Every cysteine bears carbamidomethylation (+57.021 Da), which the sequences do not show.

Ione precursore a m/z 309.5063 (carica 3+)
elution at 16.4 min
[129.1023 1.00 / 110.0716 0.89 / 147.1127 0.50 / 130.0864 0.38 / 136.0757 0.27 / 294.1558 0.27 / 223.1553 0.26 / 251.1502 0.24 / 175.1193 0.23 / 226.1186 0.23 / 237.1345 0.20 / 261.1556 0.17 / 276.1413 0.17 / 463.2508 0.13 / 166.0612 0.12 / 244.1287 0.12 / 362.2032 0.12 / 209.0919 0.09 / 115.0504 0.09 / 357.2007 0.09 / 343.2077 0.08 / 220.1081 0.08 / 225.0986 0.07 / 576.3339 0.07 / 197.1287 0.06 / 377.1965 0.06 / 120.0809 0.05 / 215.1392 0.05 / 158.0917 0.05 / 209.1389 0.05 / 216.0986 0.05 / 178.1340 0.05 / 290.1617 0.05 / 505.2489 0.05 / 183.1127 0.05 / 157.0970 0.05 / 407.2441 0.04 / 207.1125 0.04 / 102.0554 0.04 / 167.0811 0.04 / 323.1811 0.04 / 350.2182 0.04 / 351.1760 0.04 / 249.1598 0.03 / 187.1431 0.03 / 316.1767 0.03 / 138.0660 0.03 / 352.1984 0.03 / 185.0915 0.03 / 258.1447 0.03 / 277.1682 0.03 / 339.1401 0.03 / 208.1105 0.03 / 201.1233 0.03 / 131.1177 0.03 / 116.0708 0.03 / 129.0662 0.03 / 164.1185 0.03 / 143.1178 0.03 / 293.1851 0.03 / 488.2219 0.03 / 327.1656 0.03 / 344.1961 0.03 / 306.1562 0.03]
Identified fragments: 147.1127: y1 +K | 261.1556: y2 +N | 362.2032: y3 +T | 463.2508: y4 +T | 576.3339: y5 +I | 357.2007: y6(2+) +H | 115.0504: b2 +GG | 351.1760: b4 +VH | 129.1023: y1-18 | 130.0864: y1-17 | 244.1287: y2-17 | 344.1961: y3-18 | 323.1811: a4 | 294.1558: internal GVH | 350.2182: internal VHI | 352.1984: internal HIT | 110.0716: imm H
Best hit: GGVHITTNK 99%
Mods: none
Theoretical neutral mass: 925.4981 Da
Precursor error: -1.1 ppm
Explained intensity: 54%
Bond coverage: 7 of 8
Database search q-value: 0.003
Organism: Drosophila melanogaster
Neutral mass: 925.497 Da
Stretches of unproven order: none

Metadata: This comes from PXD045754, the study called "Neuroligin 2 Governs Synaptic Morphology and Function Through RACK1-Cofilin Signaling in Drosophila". The material is from Drosophila melanogaster. Conditions of this sample: extract: affinity pull-down. The sample was digested using trypsin. How were the spectra acquired? On Q Exactive, using HCD.